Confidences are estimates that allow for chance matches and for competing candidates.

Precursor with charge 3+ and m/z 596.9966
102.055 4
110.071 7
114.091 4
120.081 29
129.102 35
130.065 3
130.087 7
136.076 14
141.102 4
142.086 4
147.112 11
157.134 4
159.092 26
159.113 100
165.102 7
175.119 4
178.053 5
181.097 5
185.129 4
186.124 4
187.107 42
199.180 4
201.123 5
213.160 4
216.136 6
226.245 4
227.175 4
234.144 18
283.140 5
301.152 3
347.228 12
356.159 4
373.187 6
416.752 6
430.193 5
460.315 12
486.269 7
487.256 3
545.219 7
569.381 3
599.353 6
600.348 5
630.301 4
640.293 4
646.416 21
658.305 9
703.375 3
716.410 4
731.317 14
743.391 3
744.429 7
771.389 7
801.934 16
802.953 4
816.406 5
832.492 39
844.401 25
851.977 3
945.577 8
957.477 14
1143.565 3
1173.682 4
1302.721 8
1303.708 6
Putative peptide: SVDGKEDLIWK[Carboxymethyl]LLSK
Chance of being right: 75%
Not ruled out: none in contention
Measured neutral mass: 1787.968 Da
Fragment matches: y1 at 147.11, y2 at 234.14, y3 at 347.23, y4 at 460.32, y5 at 646.42, y6 at 832.49, y6^2 at 416.75, y7 at 945.58, y9 at 1173.68, y10 at 1302.72, y12^2 at 744.43, y13^2 at 801.93, b2 at 187.11, b5 at 487.26, b7 at 731.32, b8 at 844.40, b9 at 957.48, b10 at 1143.57, y1-H2O at 129.10, y1-NH3 at 130.09, y2-H2O at 216.14, a2 at 159.11, a8 at 816.41, internal GK at 186.12, internal LI-CO at 199.18, internal LS at 201.12, internal LI at 227.18, internal DGK at 301.15, internal WK[Carboxymethyl] at 373.19, internal DGKE at 430.19, internal IWK[Carboxymethyl] at 486.27, internal LIWK[Carboxymethyl] at 599.35, Imm-E at 102.06, Imm-W at 159.09

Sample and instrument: The sample was digested using trypsin. Note that the instrument was Orbitrap Exploris 480.